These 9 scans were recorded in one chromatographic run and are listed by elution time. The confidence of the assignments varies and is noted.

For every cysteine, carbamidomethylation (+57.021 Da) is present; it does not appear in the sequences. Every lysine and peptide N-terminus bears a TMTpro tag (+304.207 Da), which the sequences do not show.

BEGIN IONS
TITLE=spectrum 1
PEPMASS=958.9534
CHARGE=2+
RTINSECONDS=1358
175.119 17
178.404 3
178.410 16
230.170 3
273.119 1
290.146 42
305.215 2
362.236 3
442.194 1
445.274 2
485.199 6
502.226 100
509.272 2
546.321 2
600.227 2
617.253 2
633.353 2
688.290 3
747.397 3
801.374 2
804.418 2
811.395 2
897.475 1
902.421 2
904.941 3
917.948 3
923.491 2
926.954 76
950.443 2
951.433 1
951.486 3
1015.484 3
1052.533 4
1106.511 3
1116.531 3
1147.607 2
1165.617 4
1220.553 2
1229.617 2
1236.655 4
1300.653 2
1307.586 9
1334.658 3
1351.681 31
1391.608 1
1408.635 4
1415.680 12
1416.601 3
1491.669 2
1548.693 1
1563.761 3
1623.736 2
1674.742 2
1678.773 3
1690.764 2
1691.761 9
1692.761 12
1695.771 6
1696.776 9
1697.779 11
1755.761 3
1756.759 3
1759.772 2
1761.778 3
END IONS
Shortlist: {"GM(ox)TSNGFTIADPDDR": 0.99}
Chemical formula: C73[13C]7H126N20[15N]2O30S; Cleavages seen: 12 of 14; Protein match: RNA-binding protein RO60 (RO60, P10155); Precursor neutral mass: 1915.892 Da
Peak assignments:
| m/z | ion |
|---|---|
| 175.119 | y1 |
| 273.119 | y2-NH3 |
| 290.146 | y2 |
| 305.215 | whole tag |
| 362.236 | b1 |
| 445.274 | b2-CH4SO |
| 485.199 | y4-NH3 |
| 502.226 | y4 |
| 509.272 | b2 |
| 546.321 | b3-CH4SO |
| 600.227 | y5-NH3 |
| 617.253 | y5 |
| 633.353 | b4-CH4SO |
| 688.290 | y6 |
| 747.397 | b5-CH4SO |
| 801.374 | y7 |
| 804.418 | b6-CH4SO |
| 811.395 | b5 |
| 902.421 | y8 |
| 926.954 | precursor-CH4SO++ |
| 950.443 | precursor-NH3++ |
| 951.486 | b7-CH4SO |
| 1015.484 | b7 |
| 1052.533 | b8-CH4SO |
| 1106.511 | y10 |
| 1116.531 | b8 |
| 1165.617 | b9-CH4SO |
| 1220.553 | y11 |
| 1229.617 | b9 |
| 1236.655 | b10-CH4SO |
| 1300.653 | b10 |
| 1307.586 | y12 |
| 1351.681 | b11-CH4SO |
| 1391.608 | y13-NH3 |
| 1408.635 | y13 |
| 1415.680 | b11 |
| 1491.669 | y14-CH4SO |
| 1563.761 | b13-CH4SO |

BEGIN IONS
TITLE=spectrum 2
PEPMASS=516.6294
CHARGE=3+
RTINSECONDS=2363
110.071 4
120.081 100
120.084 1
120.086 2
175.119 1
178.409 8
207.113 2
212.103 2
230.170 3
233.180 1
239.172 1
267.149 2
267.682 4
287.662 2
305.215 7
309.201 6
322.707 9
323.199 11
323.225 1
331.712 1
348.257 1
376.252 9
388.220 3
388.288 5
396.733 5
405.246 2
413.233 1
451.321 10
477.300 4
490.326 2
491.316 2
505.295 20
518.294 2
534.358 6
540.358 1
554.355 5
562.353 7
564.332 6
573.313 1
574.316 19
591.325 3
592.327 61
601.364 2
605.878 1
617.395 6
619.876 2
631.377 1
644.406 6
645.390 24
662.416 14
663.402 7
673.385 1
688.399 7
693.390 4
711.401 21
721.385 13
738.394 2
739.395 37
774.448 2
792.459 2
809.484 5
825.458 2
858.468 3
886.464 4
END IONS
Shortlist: {"AESFFQT(-h2o)K": 0.90}
Chemical formula: C60[13C]14H112N12[15N]4O19; Cleavages seen: 7 of 7; Protein match: Acylamino-acid-releasing enzyme (APEH, P13798); Precursor neutral mass: 1546.866 Da
Peak assignments:
| m/z | ion |
|---|---|
| 120.081 | Imm-F |
| 212.103 | QT(-h2o) internal |
| 267.682 | y2++ |
| 305.215 | whole tag |
| 322.707 | y3-H2O++ |
| 323.199 | y3-NH3++ |
| 331.712 | y3++ |
| 348.257 | a1 |
| 376.252 | b1 |
| 396.733 | y4-NH3++ |
| 405.246 | y4++ |
| 451.321 | y1 |
| 477.300 | a2 |
| 505.295 | b2 |
| 534.358 | y2 |
| 564.332 | a3 |
| 574.316 | b3-H2O |
| 592.327 | b3 |
| 644.406 | y3-H2O |
| 645.390 | y3-NH3 |
| 662.416 | y3 |
| 711.401 | a4 |
| 721.385 | b4-H2O |
| 739.395 | b4 |
| 792.459 | y4-NH3 |
| 809.484 | y4 |
| 858.468 | a5 |
| 886.464 | b5 |

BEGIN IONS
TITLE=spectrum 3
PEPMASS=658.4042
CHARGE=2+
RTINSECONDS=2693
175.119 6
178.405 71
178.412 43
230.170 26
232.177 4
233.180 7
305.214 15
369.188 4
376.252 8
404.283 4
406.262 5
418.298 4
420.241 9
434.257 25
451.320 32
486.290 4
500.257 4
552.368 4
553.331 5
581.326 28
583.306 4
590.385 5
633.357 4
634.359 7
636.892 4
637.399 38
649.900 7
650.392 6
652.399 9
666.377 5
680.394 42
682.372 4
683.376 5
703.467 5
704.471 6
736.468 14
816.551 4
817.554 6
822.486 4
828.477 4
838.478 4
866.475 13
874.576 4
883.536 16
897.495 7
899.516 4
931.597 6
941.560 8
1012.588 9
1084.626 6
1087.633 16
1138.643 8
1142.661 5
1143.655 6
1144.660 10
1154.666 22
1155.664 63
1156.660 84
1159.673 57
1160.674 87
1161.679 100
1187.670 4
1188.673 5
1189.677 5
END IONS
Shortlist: {"ALTLLGGPNR": 0.55}
Precursor neutral mass: 1314.794 Da
Peak assignments:
| m/z | ion |
|---|---|
| 175.119 | y1 |
| 305.214 | whole tag |
| 369.188 | y3-NH3 |
| 376.252 | b1 |
| 500.257 | y5 |
| 590.385 | b3 |
| 703.467 | b4 |
| 816.551 | b5 |

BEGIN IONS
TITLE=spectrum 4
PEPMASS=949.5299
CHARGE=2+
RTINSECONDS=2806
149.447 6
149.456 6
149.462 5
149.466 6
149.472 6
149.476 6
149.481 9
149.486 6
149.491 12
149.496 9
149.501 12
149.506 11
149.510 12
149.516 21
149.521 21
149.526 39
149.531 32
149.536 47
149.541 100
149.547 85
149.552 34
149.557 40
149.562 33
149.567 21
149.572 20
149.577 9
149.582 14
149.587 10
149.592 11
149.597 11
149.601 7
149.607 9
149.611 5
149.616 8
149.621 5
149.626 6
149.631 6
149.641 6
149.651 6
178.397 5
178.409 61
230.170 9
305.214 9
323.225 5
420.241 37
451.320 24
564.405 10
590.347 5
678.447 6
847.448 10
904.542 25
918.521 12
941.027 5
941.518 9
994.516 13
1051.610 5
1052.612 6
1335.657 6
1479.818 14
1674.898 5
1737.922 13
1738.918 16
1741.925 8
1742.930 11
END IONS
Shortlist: {"N(deam)GIQEFPENIK": 0.90}
Chemical formula: C73[13C]14H138N16[15N]4O26; Cleavages seen: 7 of 10; Protein match: Erbin (ERBIN, Q96RT1); Precursor neutral mass: 1897.045 Da
Peak assignments:
| m/z | ion |
|---|---|
| 305.214 | whole tag |
| 420.241 | b1 |
| 451.320 | y1 |
| 564.405 | y2 |
| 590.347 | b3 |
| 678.447 | y3 |
| 847.448 | b5 |
| 904.542 | y5 |
| 994.516 | b6 |
| 1051.610 | y6 |
| 1052.612 | y6 isotope |

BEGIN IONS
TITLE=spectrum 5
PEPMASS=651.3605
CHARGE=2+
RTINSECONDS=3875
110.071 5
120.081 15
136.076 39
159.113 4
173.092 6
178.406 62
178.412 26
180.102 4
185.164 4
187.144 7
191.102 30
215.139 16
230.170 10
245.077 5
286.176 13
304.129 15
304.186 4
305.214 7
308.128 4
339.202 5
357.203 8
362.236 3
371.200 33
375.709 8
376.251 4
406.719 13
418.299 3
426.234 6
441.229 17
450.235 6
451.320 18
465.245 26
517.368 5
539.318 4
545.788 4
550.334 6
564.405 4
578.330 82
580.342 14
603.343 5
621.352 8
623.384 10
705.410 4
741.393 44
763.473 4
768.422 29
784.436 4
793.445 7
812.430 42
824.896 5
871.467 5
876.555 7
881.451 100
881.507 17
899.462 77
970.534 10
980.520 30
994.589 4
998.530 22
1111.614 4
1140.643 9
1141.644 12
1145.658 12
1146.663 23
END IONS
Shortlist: {"CLYASVLTA": 0.99}
Chemical formula: C52[13C]7H97N11[15N]2O17S; Cleavages seen: 7 of 8; Protein match: Elongation factor 2 (EEF2, P13639); Precursor neutral mass: 1300.706 Da
Peak assignments:
| m/z | ion |
|---|---|
| 136.076 | Imm-Y |
| 173.092 | y2-H2O |
| 187.144 | LT-CO internal |
| 191.102 | y2 |
| 215.139 | LT internal |
| 286.176 | y3-H2O |
| 304.186 | y3 |
| 305.214 | whole tag |
| 465.245 | b1 |
| 550.334 | a2 |
| 578.330 | b2 |
| 741.393 | b3 |
| 784.436 | a4 |
| 812.430 | b4 |
| 871.467 | a5 |
| 881.451 | b5-H2O |
| 899.462 | b5 |
| 970.534 | a6 |
| 980.520 | b6-H2O |
| 998.530 | b6 |
| 1111.614 | b7 |

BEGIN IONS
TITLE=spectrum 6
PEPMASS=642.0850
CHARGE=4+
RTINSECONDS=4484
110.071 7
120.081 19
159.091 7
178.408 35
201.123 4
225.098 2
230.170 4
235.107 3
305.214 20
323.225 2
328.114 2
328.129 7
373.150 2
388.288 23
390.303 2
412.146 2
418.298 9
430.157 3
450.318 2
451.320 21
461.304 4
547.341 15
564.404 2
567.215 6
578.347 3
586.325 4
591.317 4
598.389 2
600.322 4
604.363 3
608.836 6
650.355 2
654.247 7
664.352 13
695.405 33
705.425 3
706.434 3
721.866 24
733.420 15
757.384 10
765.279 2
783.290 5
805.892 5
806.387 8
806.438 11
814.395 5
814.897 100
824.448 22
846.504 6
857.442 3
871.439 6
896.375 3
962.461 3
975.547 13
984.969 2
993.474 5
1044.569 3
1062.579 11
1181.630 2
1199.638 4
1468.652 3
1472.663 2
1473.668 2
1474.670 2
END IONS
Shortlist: {"IEWLESHQDADIED(-h2o)FK": 0.85}
Chemical formula: C104[13C]14H175N23[15N]4O36; Cleavages seen: 15 of 15; Protein match: Endoplasmic reticulum chaperone BiP (HSPA5, P11021); Precursor neutral mass: 2564.311 Da
Peak assignments:
| m/z | ion |
|---|---|
| 110.071 | Imm-H |
| 120.081 | Imm-F |
| 159.091 | Imm-W |
| 225.098 | SH internal |
| 305.214 | whole tag |
| 390.303 | a1 |
| 418.298 | b1 |
| 430.157 | QDAD internal |
| 451.320 | y1 |
| 547.341 | b2 |
| 591.317 | b7-H2O++ |
| 598.389 | y2 |
| 600.322 | b7++ |
| 664.352 | b8++ |
| 695.405 | y3 |
| 705.425 | a3 |
| 721.866 | b9++ |
| 733.420 | b3 |
| 757.384 | b10++ |
| 805.892 | b11-H2O++ |
| 806.387 | b11-NH3++ |
| 806.438 | y4-H2O |
| 814.897 | b11++ |
| 824.448 | y4 |
| 846.504 | b4 |
| 871.439 | b12++ |
| 975.547 | b5 |
| 1044.569 | b6-H2O |
| 1062.579 | b6 |
| 1181.630 | b7-H2O |
| 1199.638 | b7 |

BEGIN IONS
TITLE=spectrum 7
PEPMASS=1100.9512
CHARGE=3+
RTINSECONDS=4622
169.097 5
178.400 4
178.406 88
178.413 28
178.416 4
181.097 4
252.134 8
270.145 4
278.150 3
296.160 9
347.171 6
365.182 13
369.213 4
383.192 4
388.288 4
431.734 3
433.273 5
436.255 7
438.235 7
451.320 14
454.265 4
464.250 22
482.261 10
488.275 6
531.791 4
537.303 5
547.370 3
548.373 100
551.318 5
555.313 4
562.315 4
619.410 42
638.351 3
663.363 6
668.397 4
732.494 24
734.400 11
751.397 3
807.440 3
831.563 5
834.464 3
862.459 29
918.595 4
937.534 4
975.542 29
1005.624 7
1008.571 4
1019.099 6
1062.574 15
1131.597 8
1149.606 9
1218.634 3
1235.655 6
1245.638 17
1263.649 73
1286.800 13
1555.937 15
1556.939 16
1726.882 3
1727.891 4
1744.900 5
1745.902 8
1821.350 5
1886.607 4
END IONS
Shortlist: {"QETAQISSNPPTSVPTAPALSSVIAPK picked at isotope +1": 0.99}
Chemical formula: C133[13C]14H245N33[15N]4O47; Cleavages seen: 18 of 26; Protein match: TOM1-like protein 1 (TOM1L1, O75674); Precursor neutral mass: 3299.832 Da (M+1 peak)
Peak assignments:
| m/z | ion |
|---|---|
| 169.097 | AP internal |
| 252.134 | PTA-H2O internal |
| 270.145 | PTA internal |
| 278.150 | PPT-H2O internal |
| 296.160 | PPT internal |
| 369.213 | VPTA internal |
| 383.192 | PPTS internal |
| 433.273 | b1 |
| 438.235 | PTAPA internal |
| 451.320 | y1 |
| 482.261 | PPTSV internal |
| 548.373 | y2 |
| 551.318 | PTAPAL internal |
| 555.313 | PALSSV internal |
| 562.315 | b2 |
| 619.410 | y3 |
| 663.363 | b3 |
| 732.494 | y4 |
| 734.400 | b4 |
| 831.563 | y5 |
| 834.464 | a5 |
| 862.459 | b5 |
| 918.595 | y6 |
| 975.542 | b6 |
| 1005.624 | y7 |
| 1019.099 | y18++ |
| 1062.574 | b7 |
| 1131.597 | b8-H2O |
| 1149.606 | b8 |
| 1235.655 | a9 |
| 1245.638 | b9-H2O |
| 1263.649 | b9 |
| 1286.800 | y10 |
| 1555.937 | y13 |
| 1556.939 | y13 isotope |
| 1726.882 | b14-H2O |
| 1727.891 | b14-NH3 |
| 1744.900 | b14 |
| 1745.902 | b14 isotope |

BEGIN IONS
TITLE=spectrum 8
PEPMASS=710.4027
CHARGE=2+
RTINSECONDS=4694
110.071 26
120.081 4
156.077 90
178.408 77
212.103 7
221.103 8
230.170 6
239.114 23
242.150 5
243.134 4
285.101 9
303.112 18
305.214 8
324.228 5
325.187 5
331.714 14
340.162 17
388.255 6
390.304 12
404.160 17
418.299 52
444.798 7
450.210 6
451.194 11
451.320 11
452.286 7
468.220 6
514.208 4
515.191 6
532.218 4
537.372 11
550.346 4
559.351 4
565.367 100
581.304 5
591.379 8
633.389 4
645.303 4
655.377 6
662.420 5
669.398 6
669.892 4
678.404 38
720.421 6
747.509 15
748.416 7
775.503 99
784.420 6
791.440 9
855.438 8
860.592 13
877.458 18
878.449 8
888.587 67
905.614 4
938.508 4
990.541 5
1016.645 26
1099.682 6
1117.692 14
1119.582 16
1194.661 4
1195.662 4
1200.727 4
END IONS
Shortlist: {"LFPLIQTM(ox)H": 0.99}
Chemical formula: C60[13C]7H107N13[15N]2O16S; Cleavages seen: 8 of 8; Protein match: Polyadenylate-binding protein 4 (PABPC4, Q13310); Precursor neutral mass: 1418.791 Da
Peak assignments:
| m/z | ion |
|---|---|
| 110.071 | Imm-H |
| 120.081 | Imm-F |
| 156.077 | y1 |
| 239.114 | y2-CH4SO |
| 242.150 | IQ internal |
| 285.101 | y2-H2O |
| 303.112 | y2 |
| 305.214 | whole tag |
| 324.228 | PLI internal |
| 340.162 | y3-CH4SO |
| 390.304 | a1 |
| 404.160 | y3 |
| 418.299 | b1 |
| 452.286 | PLIQ internal |
| 468.220 | y4-CH4SO |
| 514.208 | y4-H2O |
| 515.191 | y4-NH3 |
| 532.218 | y4 |
| 537.372 | a2 |
| 565.367 | b2 |
| 581.304 | y5-CH4SO |
| 645.303 | y5 |
| 662.420 | b3 |
| 678.404 | precursor-CH4SO++ |
| 747.509 | a4 |
| 775.503 | b4 |
| 791.440 | y7-CH4SO |
| 855.438 | y7 |
| 860.592 | a5 |
| 888.587 | b5 |
| 938.508 | y8-CH4SO |
| 1016.645 | b6 |
| 1099.682 | b7-H2O |
| 1117.692 | b7 |
| 1200.727 | b8-CH4SO |

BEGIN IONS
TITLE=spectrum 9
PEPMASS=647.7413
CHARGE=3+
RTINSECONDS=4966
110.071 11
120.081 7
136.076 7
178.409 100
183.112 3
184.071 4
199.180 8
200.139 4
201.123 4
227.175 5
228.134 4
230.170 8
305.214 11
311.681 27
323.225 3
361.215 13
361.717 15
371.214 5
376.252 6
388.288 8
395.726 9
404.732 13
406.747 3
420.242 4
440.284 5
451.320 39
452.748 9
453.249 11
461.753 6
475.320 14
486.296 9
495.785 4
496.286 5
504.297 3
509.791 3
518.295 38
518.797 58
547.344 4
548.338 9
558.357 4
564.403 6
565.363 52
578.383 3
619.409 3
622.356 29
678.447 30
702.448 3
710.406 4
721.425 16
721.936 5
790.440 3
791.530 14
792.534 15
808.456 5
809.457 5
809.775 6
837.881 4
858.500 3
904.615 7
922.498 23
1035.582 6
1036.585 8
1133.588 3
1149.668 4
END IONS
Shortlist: {"AVM(ox)VSNILLINK picked at isotope +2": 0.90}
Chemical formula: C75[13C]14H157N17[15N]4O23S; Cleavages seen: 11 of 11; Protein match: Guanine deaminase (GDA, Q9Y2T3); Precursor neutral mass: 1940.202 Da (M+2 peak)
Peak assignments:
| m/z | ion |
|---|---|
| 305.214 | whole tag |
| 376.252 | b1 |
| 451.320 | y1 |
| 475.320 | b2 |
| 548.338 | y2-NH3 |
| 558.357 | b3-CH4SO |
| 565.363 | y2 |
| 622.356 | b3 |
| 678.447 | y3 |
| 721.425 | b4 |
| 790.440 | b5-H2O |
| 791.530 | y4 |
| 792.534 | y4 isotope |
| 808.456 | b5 |
| 809.457 | b5 isotope |
| 858.500 | b6-CH4SO |
| 904.615 | y5 |
| 922.498 | b6 |
| 1035.582 | b7 |
| 1036.585 | b7 isotope |

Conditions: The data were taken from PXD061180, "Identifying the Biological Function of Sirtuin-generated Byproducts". Sample source (organism): Homo sapiens. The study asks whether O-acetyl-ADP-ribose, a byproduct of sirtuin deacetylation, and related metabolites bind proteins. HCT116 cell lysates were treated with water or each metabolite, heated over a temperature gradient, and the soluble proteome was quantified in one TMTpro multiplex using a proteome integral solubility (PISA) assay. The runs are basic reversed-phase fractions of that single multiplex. The sample: strain: HCT116; material: cell lysate; extract: soluble fraction after 48-58 °C heat gradient; multiplexed treatments: water control, O-acetyl-ADP-ribose, ADP-ribose, nicotinamide, NAD, AMP (1 mM each). Peptides were generated by digestion with trypsin. The spectra come from Orbitrap Fusion Lumos, and fragmentation was by HCD.